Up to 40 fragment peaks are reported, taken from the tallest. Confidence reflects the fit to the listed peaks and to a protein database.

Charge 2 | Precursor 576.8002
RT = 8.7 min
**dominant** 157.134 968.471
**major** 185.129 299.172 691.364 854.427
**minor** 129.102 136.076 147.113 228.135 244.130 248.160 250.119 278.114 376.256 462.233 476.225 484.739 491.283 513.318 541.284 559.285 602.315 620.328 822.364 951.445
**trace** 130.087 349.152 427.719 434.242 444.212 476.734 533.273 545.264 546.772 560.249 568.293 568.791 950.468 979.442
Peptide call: AINYAEDKTK
Reliability: 99%
Precursor mass error: +3.1 ppm | Intensity explained: 91% | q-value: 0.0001 | Species: Methanococcus maripaludis | Neutral mass: 1151.586 Da | Order taken from the database: none
What each peak is: y1-H2O at 129.102 | y1-NH3 at 130.087 | imm. Y at 136.076 | y1 at 147.113 | a2 at 157.134 | b2 at 185.129 | internal IN at 228.135 | internal DK at 244.130 | y2 at 248.160 | internal NY-CO at 250.119 | internal NY at 278.114 | b3 at 299.172 | internal NYA at 349.152 | y3 at 376.256 | y7++ at 427.719 | a4 at 434.242 | internal AEDK at 444.212 | b4 at 462.233 | y8-NH3++ at 476.225 | y8++ at 484.739 | y4 at 491.283 | b5 at 533.273 | y9++ at 541.284 | y5-H2O at 602.315 | y5 at 620.328 | y6 at 691.364 | y7 at 854.427 | y8-H2O at 950.468 | y8-NH3 at 951.445 | y8 at 968.471

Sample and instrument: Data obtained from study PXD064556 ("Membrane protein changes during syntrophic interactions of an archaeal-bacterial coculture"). The study covers Nitratidesulfovibrio vulgaris str. Hildenborough and Methanococcus maripaludis S2. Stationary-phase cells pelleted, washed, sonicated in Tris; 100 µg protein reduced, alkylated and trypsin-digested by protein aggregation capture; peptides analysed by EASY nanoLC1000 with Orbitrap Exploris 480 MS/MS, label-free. The sample: treatment: monoculture; material: whole cells; medium: CCMA medium, anaerobic, 37 °C; time: stationary phase. enzyme=trypsin. Spectra were acquired by HCD fragmentation; the instrument was Orbitrap Exploris 480.